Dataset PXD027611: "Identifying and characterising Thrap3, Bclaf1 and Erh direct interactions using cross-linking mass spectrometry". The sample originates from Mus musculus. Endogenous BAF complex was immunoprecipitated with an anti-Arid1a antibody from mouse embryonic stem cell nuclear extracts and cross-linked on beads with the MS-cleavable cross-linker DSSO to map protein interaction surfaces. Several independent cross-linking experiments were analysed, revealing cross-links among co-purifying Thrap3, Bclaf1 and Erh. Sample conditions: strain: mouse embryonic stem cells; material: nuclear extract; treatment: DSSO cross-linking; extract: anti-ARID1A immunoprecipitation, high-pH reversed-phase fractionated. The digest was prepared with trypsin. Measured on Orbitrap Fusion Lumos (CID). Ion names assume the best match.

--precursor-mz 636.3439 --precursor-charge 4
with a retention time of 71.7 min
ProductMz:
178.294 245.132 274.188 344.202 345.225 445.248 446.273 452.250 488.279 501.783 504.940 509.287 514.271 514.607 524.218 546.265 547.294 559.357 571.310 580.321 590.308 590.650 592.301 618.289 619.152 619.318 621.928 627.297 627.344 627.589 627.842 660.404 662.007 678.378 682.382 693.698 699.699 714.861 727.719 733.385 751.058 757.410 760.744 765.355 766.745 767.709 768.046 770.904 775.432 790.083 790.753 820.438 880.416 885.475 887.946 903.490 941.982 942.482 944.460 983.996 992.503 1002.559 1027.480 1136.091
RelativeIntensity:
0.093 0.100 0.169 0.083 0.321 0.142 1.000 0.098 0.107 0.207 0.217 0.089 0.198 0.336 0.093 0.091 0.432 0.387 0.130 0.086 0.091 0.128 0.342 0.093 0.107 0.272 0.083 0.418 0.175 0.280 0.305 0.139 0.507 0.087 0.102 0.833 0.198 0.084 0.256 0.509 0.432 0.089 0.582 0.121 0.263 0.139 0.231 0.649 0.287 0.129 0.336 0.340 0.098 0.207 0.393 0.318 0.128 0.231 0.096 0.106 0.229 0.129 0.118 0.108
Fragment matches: y2 at 274.188; y3 at 345.225; y4 at 446.273; y5 at 559.357; y6 at 660.404; y7 at 775.432; y8 at 903.490; y8 2+ at 452.250; y9 at 1002.559; y9 2+ at 501.783; y21 3+ at 766.745; b2 at 245.132; b3 at 344.202; b4 at 445.248; b9 2+ at 514.271; b14 2+ at 770.904; b15 2+ at 820.438; b17 2+ at 941.982; b18 2+ at 992.503; y8-H2O at 885.475; b18-NH3 2+ at 983.996; b17 2+ 13C at 942.482
Top candidate: MIVTPQSNRPVM[+15.9949]GIVQDTLTAVR
Estimated confidence: very high
Could also be: n/a
Molecular formula: C108H188N32O34S2 | Theoretical neutral mass: 2541.3407 Da | Share of listed intensity explained: 38% | Bond coverage: 12 of 22 | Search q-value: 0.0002 | Source protein: DNA-directed RNA polymerase II subunit RPB1 (Polr2a, P08775) | Species: Mus musculus